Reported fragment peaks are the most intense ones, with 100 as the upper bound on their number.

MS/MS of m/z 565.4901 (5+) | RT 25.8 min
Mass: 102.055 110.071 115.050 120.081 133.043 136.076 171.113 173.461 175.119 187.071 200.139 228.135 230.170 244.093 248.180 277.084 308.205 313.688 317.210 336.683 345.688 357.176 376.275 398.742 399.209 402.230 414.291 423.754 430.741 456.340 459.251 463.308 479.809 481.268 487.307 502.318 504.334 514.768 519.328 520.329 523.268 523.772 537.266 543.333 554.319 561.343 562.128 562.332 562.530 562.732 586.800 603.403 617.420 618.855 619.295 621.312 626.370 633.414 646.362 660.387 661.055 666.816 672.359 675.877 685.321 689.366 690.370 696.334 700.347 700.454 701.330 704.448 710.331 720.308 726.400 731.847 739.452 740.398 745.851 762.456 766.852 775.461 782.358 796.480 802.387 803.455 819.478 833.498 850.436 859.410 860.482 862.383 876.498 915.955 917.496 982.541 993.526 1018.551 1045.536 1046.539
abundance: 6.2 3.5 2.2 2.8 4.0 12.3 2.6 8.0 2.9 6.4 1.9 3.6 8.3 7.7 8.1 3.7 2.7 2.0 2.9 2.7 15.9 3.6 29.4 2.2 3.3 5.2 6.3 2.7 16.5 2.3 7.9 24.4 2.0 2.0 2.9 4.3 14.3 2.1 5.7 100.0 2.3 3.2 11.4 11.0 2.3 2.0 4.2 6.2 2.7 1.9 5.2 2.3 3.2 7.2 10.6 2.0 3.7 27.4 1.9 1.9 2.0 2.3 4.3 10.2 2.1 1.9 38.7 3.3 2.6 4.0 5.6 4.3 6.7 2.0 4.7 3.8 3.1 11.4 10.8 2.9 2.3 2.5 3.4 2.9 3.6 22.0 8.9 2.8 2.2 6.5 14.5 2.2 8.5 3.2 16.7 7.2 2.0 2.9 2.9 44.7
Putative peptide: (+229.16)-GEMSRPGEVC(+57.02)SALNLC(+57.02)ESLQK(+229.16)
Confidence in the match: 99%
Modifications: a TMT 6/10/11-plex tag on the N-terminus, carbamidomethylation on C10, carbamidomethylation on C16 and a TMT 6/10/11-plex tag on K21 | Molecular formula: C111[13C]8H201N31[15N]2O39S3 | Monoisotopic mass: 2822.4131 Da | Precursor error: +0.4 ppm | Intensity explained: 18% | Bonds covered: 13 of 20 | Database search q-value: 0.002 | Protein: Prosaposin (PSAP, P07602) | Protein positions: 123-143 | Protein's organism: Homo sapiens | Measured neutral mass: 2822.414 Da
Peak annotations: {"y(1)": 376.275, "y(2)": 504.334, "b(8)++": 537.266, "b(12)++": 745.851, "cleaved tag": 230.170, "b(11)++": 710.331, "b(14)++": 859.410, "immonium E": 102.055, "b(11)-H2O++": 701.330, "b(9)++": 586.800, "y(4)": 704.448, "immonium C(cam)": 133.043, "b(13)++": 802.387, "b(15)++": 915.955, "y(3)": 617.420, "y(2)-NH3": 487.307, "y(5)": 833.498, "b(10)++": 666.816, "y(6)": 993.526}

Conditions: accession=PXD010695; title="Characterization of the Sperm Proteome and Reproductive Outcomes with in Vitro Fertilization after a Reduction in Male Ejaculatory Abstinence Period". The sample was obtained from Homo sapiens. The sample: material: sperm from semen; clinical group: normal. Enzyme: trypsin. The peptide ions were fragmented by HCD; the mass spectrometer was Orbitrap Fusion.